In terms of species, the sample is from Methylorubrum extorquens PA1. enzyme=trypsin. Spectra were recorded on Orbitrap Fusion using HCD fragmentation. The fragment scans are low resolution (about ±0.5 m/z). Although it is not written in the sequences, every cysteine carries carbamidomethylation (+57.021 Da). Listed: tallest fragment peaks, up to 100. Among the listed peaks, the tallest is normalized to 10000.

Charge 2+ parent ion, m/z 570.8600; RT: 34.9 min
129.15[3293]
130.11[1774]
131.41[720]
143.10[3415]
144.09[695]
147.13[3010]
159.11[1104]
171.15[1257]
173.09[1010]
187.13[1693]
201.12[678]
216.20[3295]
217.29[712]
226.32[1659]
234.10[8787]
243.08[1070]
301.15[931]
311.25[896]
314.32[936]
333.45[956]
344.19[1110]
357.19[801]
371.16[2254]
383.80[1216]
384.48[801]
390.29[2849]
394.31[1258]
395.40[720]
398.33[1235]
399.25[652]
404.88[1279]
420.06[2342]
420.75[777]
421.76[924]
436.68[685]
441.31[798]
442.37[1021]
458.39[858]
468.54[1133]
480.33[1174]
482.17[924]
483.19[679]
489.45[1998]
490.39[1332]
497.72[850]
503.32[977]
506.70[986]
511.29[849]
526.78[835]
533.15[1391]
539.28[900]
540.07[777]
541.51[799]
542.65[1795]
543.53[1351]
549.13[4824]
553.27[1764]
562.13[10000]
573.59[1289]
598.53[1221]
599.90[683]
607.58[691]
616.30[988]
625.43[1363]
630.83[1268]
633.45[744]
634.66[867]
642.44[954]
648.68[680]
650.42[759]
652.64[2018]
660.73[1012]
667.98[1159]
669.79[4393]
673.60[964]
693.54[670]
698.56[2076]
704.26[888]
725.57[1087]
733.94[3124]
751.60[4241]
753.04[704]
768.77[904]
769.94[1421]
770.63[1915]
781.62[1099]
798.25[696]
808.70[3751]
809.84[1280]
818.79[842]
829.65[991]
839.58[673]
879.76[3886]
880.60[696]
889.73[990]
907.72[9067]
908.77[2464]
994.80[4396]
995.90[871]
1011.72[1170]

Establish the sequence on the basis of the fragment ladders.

Taking the precursor at m/z 570.8600 with its charge of 2+, we get a neutral mass of 1139.705 Da.

y series, reading in from the C-terminus, initial value water plus a proton (19.018):
y1 147.13: +128.11 = K/Q
y2 234.10: +86.97 = S
y3 333.45: +99.35 = V
y4 390.29: +56.84 = G
y5 489.45: +99.16 = V
y7 673.60: +184.15 = possibly A + L/I, or P + S
y8 770.63: +97.03 = P
Intact peptide (MH+) less the final y ion: 370.08 = a gap, left open

b-ion ladder, read starting at the N-terminus, from a single proton (1.007):
b? 468.54: +467.53 = a gap, left open
b? 539.28: +70.74 = A
b? 652.64: +113.36 = L/I
b? 751.60: +98.96 = V
b? 808.70: +57.10 = G
b? 907.72: +99.02 = V
b? 994.80: +87.08 = S
Between the last b ion and the whole peptide (MH+ - H2O): 127.90 = K/Q

Combined: [gap 370.08]PALVGVS(K/Q). These steps give only the mass of each gap. L stands for leucine or isoleucine, which have the same mass.

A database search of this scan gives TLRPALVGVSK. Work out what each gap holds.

- TLR: calculated 370.233, observed 370.08
Calculated mass 1139.703 Da; observed 1139.705 Da.

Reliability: high
Peak annotations: 129.15 = y1-H2O | 147.13 = y1 | 187.13 = a2 | 234.10 = y2 | 333.45 = y3 | 390.29 = y4 | 468.54 = b4 | 489.45 = y5 | 539.28 = b5 | 562.13 = prec-H2O^2+ | 652.64 = b6 | 673.60 = y7 | 751.60 = b7 | 770.63 = y8 | 808.70 = b8 | 809.84 = b8 M+1 | 889.73 = b9-H2O | 907.72 = b9 | 908.77 = b9 M+1 | 994.80 = b10 | 995.90 = b10 M+1